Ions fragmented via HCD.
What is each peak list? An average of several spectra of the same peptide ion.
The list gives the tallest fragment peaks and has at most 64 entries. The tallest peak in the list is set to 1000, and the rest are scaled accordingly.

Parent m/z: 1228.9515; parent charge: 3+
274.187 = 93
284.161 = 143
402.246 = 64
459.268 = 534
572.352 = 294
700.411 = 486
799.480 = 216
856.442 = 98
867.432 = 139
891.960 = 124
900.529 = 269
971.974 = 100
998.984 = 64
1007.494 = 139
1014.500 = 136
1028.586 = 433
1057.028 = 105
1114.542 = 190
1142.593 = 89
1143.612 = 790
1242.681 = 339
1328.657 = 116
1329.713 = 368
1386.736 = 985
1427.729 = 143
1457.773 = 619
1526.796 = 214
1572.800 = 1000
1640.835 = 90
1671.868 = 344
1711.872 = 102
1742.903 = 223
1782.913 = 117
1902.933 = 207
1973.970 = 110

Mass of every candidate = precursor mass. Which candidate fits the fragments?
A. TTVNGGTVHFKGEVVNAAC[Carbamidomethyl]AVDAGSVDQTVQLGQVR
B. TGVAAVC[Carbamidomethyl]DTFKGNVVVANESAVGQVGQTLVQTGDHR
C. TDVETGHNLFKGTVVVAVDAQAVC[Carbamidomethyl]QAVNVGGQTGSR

A = TTVNGGTVHFKGEVVNAAC[Carbamidomethyl]AVDAGSVDQTVQLGQVR. Count of matched b and y ions: 33 for A, 0 for B and 1 for C.

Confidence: 0.99
Explained peaks:
- 274.187: y2
- 284.161: b3-18
- 402.246: y3
- 459.268: y4
- 572.352: y5
- 700.411: y6
- 799.480: y7
- 856.442: b17^2+
- 867.432: b9
- 891.960: b18^2+
- 900.529: y8
- 971.974: b19^2+
- 998.984: b20-17^2+
- 1007.494: b20^2+
- 1014.500: b10
- 1028.586: y9
- 1057.028: b21^2+
- 1114.542: b22^2+
- 1142.593: b11
- 1143.612: y10
- 1242.681: y11
- 1328.657: b13
- 1329.713: y12
- 1386.736: y13
- 1427.729: b14
- 1457.773: y14
- 1526.796: b15
- 1572.800: y15
- 1640.835: b16
- 1671.868: y16
- 1711.872: b17
- 1742.903: y17
- 1782.913: b18
- 1902.933: y18
- 1973.970: y19